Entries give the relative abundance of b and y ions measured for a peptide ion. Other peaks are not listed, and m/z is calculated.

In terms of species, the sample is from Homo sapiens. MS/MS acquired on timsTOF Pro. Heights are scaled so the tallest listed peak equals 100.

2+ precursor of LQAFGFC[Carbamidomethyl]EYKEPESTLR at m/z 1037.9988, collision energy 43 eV
[242.150]=100 [b2]
[313.187]=48 [b3]
[389.251]=54 [y3]
[460.255]=84 [b4]
[476.283]=70 [y4]
[517.277]=33 [b5]
[605.325]=16 [y5]
[664.345]=71 [b6]
[702.378]=98 [y6]
[831.421]=71 [y7]
[953.419]=63 [b8]
[959.516]=57 [y8]
[1122.579]=17 [y9]
[1251.622]=33 [y10]
[1411.652]=32 [y11]
[1558.721]=36 [y12]

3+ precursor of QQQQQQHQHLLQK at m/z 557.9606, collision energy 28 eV
[257.124]=30 [b2]
[275.171]=49 [y2]
[385.183]=86 [b3]
[388.255]=50 [y3]
[452.262]=13 [y7^2+]
[453.712]=11 [b7^2+]
[501.340]=64 [y4]
[516.291]=73 [y8^2+]
[580.320]=63 [y9^2+]
[638.398]=36 [y5]
[641.300]=12 [b5]
[642.813]=38 [b10^2+]
[644.349]=88 [y10^2+]
[699.355]=66 [b11^2+]
[708.379]=100 [y11^2+]
[766.457]=48 [y6]
[769.359]=61 [b6]
[772.408]=83 [y12^2+]
[903.516]=24 [y7]

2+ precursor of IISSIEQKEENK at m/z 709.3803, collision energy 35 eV
[227.175]=52 [b2]
[261.156]=34 [y2]
[314.207]=100 [b3]
[390.198]=25 [y3]
[401.239]=27 [b4]
[514.324]=17 [b5]
[519.241]=47 [y4]
[643.366]=71 [b6]
[647.336]=39 [y5]
[771.425]=7 [b7]
[775.394]=52 [y6]
[904.437]=78 [y7]
[1017.521]=77 [y8]
[1028.562]=28 [b9]
[1104.553]=8 [y9]
[1157.605]=14 [b10]
[1191.585]=61 [y10]
[1271.648]=16 [b11]
[1304.669]=8 [y11]